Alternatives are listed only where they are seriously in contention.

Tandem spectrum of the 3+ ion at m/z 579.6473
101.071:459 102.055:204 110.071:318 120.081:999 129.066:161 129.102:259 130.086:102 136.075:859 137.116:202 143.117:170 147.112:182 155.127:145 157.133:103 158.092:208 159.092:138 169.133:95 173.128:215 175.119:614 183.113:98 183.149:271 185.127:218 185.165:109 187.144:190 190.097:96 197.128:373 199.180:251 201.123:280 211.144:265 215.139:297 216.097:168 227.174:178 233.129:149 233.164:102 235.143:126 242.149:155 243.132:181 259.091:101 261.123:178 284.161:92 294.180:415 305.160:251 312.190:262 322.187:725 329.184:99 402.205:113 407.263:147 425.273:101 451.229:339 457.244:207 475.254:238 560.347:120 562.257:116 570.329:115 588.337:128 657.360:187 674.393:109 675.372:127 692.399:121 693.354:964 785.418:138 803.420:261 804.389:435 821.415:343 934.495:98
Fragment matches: 101.071 immonium Q; 102.055 immonium E; 120.081 immonium F; 136.075 immonium Y; 158.092 y1-NH3; 173.128 int IS-CO; 175.119 y1; 183.113 int IS-H2O; 183.149 int PL-CO; 187.144 int LT-CO; 197.128 int LT-H2O; 201.123 int IS; 211.144 int PL; 215.139 int LT; 216.097 int SQ; 233.129 a2; 242.149 int QL; 243.132 int IE; 259.091 int EE; 261.123 b2; 294.180 int PLT-H2O; 305.160 y2-NH3; 312.190 int PLT; 322.187 y2; 329.184 int ISQ; 402.205 y6-H2O²⁺; 425.273 int PLTI; 451.229 y3; 457.244 b4-H2O; 475.254 b4; 562.257 y4-H2O; 570.329 b5-H2O; 588.337 b5; 657.360 b6-H2O; 675.372 b6; 693.354 y5; 785.418 b7-H2O; 803.420 b7; 804.389 y6-NH3; 821.415 y6; 934.495 y7
Likeliest peptide: YPLTISQLQIEEFR (prob. 99%)
Modified residues: none | Chemical formula: C80H125N19O24 | Theoretical neutral mass: 1735.9145 Da | Intensity explained: 77% | Protein: Carbonic anhydrase-related protein (CA8, P35219) | Observed mass: 1735.920 Da | Stretches of unproven order: Y1-P2, L3-T4, I10-E11

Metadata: The sample comes from Homo sapiens. Conditions of this sample: material: breast tumour tissue (FFPE) spiked with super-SILAC mix. Protease: trypsin. The spectra were recorded with HCD fragmentation.